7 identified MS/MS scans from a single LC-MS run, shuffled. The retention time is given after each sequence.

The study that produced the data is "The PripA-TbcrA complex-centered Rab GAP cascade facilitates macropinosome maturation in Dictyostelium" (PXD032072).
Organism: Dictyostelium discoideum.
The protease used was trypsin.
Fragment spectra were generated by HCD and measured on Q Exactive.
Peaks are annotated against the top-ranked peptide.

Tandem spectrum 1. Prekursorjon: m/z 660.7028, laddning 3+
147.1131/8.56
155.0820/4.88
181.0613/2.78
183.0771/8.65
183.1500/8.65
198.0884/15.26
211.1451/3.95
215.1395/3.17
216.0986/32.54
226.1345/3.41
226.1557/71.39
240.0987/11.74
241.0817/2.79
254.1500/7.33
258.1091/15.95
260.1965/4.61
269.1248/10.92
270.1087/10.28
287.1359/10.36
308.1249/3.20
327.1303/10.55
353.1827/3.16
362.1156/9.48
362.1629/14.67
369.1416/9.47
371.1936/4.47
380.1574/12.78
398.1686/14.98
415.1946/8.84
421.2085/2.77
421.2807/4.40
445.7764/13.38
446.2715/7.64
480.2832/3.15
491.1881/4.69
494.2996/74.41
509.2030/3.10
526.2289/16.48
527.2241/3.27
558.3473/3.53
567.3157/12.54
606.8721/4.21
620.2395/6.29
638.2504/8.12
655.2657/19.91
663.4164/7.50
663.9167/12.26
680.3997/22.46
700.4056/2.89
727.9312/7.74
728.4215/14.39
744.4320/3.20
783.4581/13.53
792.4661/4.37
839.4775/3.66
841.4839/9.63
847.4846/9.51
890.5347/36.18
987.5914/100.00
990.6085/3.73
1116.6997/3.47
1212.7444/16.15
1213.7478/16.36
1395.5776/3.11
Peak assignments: y1 +K = 147.1131; y2 +L = 260.1965; y4 +GY = 480.2832; y5 +S = 567.3157; y6 +L = 680.3997; y8 +PI = 890.5347; y8++ = 445.7764; y9 +P = 987.5914; y9++ = 494.2996; y10++ +K = 558.3473; y11 +P = 1212.7444; y11++ = 606.8721; y12++ +L = 663.4164; y13++ +E = 727.9312; b2 +[-17.0265]-QA = 183.0771; b3 +S = 270.1087; b4 +Q = 398.1686; b5 +Q = 526.2289; b6 +E = 655.2657; y14-NH3++ = 783.4581; y15-NH3++ = 847.4846; b4-H2O = 380.1574; b5-NH3 = 509.2030; b6-NH3 = 638.2504; a2 = 155.0820; internal-LP-CO = 183.1500; internal-SQ-H2O = 198.0884; internal-LP = 211.1451; internal-SQ = 216.0986; internal-PK = 226.1557; internal-QE-H2O = 240.0987; internal-QE = 258.1091; internal-ASQ-H2O = 269.1248; internal-ASQ = 287.1359; internal-SGY = 308.1249; internal-QEL-H2O = 353.1827; internal-QEL = 371.1936; internal-ASQQ = 415.1946; internal-LSGY = 421.2085; internal-PPIL = 421.2807; y11 M+1 = 1213.7478
Potential peptides: {"[-17.0265]-QASQQELPKPPILSGYLK": 0.99}
tR = 60.6 min

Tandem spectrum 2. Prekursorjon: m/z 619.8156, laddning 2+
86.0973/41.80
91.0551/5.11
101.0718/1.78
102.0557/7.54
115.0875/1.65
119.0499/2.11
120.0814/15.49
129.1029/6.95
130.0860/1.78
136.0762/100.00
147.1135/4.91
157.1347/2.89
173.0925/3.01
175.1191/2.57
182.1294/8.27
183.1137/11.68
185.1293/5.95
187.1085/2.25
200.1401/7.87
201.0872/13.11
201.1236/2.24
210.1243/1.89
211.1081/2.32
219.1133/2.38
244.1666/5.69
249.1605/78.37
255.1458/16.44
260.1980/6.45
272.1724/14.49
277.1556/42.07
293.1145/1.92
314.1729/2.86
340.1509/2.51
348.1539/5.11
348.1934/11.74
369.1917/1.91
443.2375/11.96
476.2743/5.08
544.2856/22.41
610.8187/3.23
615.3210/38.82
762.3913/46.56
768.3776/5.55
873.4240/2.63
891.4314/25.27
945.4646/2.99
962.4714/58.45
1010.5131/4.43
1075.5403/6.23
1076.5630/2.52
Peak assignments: y1 +R = 175.1191; y2 +P = 272.1724; y4 +GN = 443.2375; y5 +T = 544.2856; y6 +A = 615.3210; y7 +F = 762.3913; y8 +E = 891.4314; y9 +A = 962.4714; b2 +YL = 277.1556; b3 +A = 348.1934; y2-NH3 = 255.1458; y3-NH3 = 369.1917; y8-H2O = 873.4240; a2 = 249.1605; internal-LA-CO = 157.1347; internal-AT = 173.0925; internal-LA = 185.1293; internal-AE = 201.0872; internal-FA = 219.1133; internal-LAE = 314.1729; internal-AEF = 348.1539; Imm-L/I = 86.0973; Imm-E = 102.0557; Imm-F = 120.0814; Imm-Y = 136.0762
Potential peptides: {"YLAEFATGNPR": 0.99}
tR = 35.9 min

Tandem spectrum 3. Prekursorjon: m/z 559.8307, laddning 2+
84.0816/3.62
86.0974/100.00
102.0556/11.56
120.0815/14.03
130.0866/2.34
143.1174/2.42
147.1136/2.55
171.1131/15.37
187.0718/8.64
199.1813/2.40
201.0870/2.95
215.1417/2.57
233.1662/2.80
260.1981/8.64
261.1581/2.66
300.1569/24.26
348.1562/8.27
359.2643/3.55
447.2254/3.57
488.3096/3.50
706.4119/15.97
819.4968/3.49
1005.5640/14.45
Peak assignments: y1 +K = 147.1136; y2 +L = 260.1981; y3 +V = 359.2643; y4 +E = 488.3096; y6 +FA = 706.4119; y7 +I = 819.4968; y9 +GE = 1005.5640; b2 +IG = 171.1131; b3 +E = 300.1569; y1-NH3 = 130.0866; a2 = 143.1174; internal-GE = 187.0718; internal-AE = 201.0870; internal-IF-CO = 233.1662; internal-IF = 261.1581; internal-FAE = 348.1562; internal-GEIF = 447.2254; Imm-K-NH3 = 84.0816; Imm-L/I = 86.0974; Imm-E = 102.0556; Imm-F = 120.0815
Potential peptides: {"IGEIFAEVLK": 0.99}
tR = 59.9 min

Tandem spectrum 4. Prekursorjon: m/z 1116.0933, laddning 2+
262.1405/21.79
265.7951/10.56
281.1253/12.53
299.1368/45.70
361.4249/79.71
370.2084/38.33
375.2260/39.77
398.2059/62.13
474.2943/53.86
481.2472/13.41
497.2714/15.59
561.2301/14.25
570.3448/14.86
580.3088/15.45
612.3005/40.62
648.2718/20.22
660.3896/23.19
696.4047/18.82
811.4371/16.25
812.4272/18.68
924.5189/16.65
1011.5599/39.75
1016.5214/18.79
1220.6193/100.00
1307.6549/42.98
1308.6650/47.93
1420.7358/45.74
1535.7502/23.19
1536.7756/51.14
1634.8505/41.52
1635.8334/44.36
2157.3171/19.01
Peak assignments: y2 +DK = 262.1405; y3 +L = 375.2260; y4 +V = 474.2943; y6 +SV = 660.3896; y11 = 1220.6193; y12 +S = 1307.6549; y13 +L = 1420.7358; y14 +D = 1535.7502; y15 +V = 1634.8505; y19++ = 1016.5214; b7 = 696.4047; b8 +D = 811.4371; b9 +L = 924.5189; b10 +S = 1011.5599; b5-NH3 = 481.2472; b6-NH3 = 580.3088; b10-H2O++ = 497.2714; internal-PSN-H2O = 281.1253; internal-PSN = 299.1368; internal-PSNV = 398.2059; internal-PSNFD = 561.2301; internal-PSNVVD = 612.3005; y12 M+1 = 1308.6650
Potential peptides: {"KAPSNVVDLSPSNFDSVVLDK": 0.99}
tR = 55.4 min

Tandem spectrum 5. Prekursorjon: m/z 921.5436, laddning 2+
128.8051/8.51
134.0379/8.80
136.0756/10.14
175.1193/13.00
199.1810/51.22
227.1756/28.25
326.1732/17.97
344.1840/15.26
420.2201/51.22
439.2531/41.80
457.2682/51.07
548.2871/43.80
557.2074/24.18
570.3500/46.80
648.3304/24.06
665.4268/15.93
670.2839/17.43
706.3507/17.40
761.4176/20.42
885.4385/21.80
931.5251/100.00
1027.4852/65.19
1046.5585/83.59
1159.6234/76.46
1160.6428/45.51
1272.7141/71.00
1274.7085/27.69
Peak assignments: y1 +R = 175.1193; y4 +SSA = 420.2201; y6 +LD = 648.3304; y7 +I = 761.4176; y9 +GL = 931.5251; y10 +D = 1046.5585; y11 +I = 1159.6234; y12 +L = 1272.7141; b2 +IL = 227.1756; b4 +ET = 457.2682; b5 +I = 570.3500; b4-H2O = 439.2531; b6-H2O = 665.4268; a2 = 199.1810; internal-LET-H2O = 326.1732; internal-LET = 344.1840
Potential peptides: {"ILETILIDGLILDSSAR": 0.99}
tR = 80.7 min

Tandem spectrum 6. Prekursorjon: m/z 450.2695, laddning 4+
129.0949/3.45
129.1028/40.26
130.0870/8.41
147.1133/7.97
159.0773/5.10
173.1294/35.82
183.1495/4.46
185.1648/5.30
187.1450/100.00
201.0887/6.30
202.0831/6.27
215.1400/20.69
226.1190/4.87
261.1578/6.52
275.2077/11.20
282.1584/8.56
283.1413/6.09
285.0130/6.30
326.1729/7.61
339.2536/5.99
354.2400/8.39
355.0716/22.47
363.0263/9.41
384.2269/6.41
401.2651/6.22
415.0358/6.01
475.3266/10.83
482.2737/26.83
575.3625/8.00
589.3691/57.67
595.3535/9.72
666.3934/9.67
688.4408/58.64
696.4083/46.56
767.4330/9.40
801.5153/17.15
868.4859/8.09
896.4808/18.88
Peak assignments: y1 +K = 147.1133; y2 +K = 275.2077; y4 +SL = 475.3266; y5 +N = 589.3691; y6 +V = 688.4408; y7 +I = 801.5153; y7++ = 401.2651; b2 +TI = 215.1400; b6 = 696.4083; b7 +A = 767.4330; b7++ = 384.2269; b8 +E = 896.4808; y1-H2O = 129.1028; y1-NH3 = 130.0870; a2 = 187.1450; internal-AE = 201.0887; internal-NS = 202.0831; internal-PID = 326.1729; internal-RPID = 482.2737
Potential peptides: {"TIRPIDAETIVNSLKK": 0.99}
tR = 47.2 min

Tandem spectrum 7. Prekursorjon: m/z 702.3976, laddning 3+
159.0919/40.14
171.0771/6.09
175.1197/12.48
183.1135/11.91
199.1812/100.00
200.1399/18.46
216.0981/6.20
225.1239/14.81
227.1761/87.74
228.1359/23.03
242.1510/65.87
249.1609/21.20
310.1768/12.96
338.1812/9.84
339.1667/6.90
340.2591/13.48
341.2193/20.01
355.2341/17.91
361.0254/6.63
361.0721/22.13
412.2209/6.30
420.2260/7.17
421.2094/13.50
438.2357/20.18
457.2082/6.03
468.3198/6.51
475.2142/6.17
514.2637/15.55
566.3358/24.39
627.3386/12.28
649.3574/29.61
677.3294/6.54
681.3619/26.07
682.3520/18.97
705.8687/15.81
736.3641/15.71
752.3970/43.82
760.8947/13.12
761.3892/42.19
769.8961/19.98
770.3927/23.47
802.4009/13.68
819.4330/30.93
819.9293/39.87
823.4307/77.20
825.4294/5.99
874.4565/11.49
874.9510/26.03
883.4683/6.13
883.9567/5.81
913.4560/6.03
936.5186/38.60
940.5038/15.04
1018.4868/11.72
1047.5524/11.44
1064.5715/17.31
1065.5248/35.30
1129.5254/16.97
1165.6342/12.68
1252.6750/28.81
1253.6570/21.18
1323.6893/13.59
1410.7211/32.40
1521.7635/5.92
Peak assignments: y2 +YK = 310.1768; y3 +Q = 438.2357; y4 +K = 566.3358; y5 +D = 681.3619; y6 +A = 752.3970; y7 +A = 823.4307; y7++ = 412.2209; y8 +I = 936.5186; y9 +Q = 1064.5715; y10 +T = 1165.6342; y11 +S = 1252.6750; y12 +A = 1323.6893; y13 +S = 1410.7211; y13++ = 705.8687; y14++ +Q = 769.8961; y15++ +V = 819.4330; y16++ +Q = 883.4683; b2 +LL = 227.1761; b3 +L = 340.2591; b4 +Q = 468.3198; y3-H2O = 420.2260; y3-NH3 = 421.2094; y9-NH3 = 1047.5524; y14-NH3 = 1521.7635; y14-H2O++ = 760.8947; y14-NH3++ = 761.3892; y16-H2O++ = 874.4565; y16-NH3++ = 874.9510; a2 = 199.1812; internal-QV-CO = 200.1399; internal-QS = 216.0981; internal-QV = 228.1359; internal-LQ = 242.1510; internal-LQV = 341.2193; internal-LLQ = 355.2341; y14++ M+1 = 770.3927; y15++ M+1 = 819.9293
Potential peptides: {"LLLQVQSASTQIAADKQYK": 0.99}
tR = 43.3 min